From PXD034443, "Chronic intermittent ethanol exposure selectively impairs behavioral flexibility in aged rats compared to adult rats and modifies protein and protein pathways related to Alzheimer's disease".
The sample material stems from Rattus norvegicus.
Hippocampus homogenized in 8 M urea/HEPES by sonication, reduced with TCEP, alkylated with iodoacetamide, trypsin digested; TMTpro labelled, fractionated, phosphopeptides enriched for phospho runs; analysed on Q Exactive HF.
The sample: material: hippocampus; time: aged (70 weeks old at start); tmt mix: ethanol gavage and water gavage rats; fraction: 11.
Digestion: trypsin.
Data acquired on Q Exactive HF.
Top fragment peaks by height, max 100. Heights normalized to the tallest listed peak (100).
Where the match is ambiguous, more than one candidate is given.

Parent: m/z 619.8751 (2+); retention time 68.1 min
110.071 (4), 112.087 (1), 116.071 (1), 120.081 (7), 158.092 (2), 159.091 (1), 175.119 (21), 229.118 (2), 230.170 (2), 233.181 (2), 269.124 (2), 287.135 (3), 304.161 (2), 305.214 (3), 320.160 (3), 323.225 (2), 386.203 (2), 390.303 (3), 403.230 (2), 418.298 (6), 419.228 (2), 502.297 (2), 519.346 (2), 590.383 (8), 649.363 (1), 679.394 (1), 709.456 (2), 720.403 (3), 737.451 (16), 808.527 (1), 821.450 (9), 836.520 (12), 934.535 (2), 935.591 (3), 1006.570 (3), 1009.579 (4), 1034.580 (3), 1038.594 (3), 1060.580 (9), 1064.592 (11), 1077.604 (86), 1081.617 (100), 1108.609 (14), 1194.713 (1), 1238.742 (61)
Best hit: [TMTpro]-ITAFVVER
Certainty: 0.99
Lower-ranked matches: none in contention
Elemental formula: C51[13C]7H96N12[15N]2O15; Mass error: +0.1 ppm; Source protein: Very long-chain specific acyl-CoA dehydrogenase, mitochondrial (Acadvl, P45953); Location: 279-286; Species: Rattus norvegicus; Neutral mass: 1237.736 Da; Order not fixed by the main ion series: none
Assigned peaks: 175.119: y1 +R, 304.161: y2 +E, 403.230: y3 +V, 502.297: y4 +V, 649.363: y5 +F, 720.403: y6 +A, 821.450: y7 +T, 418.298: b1 +[TMTpro]-I, 519.346: b2 +T, 590.383: b3 +A, 737.451: b4 +F, 836.520: b5 +V, 935.591: b6 +V, 158.092: y1-NH3, 287.135: y2-NH3, 386.203: y3-NH3, 390.303: a1, 709.456: a4, 808.527: a5, 1238.742: precursor, 320.160: int. TAF, 419.228: int. TAFV, 112.087: R-NH3 immonium, 120.081: F immonium, 305.214: whole tag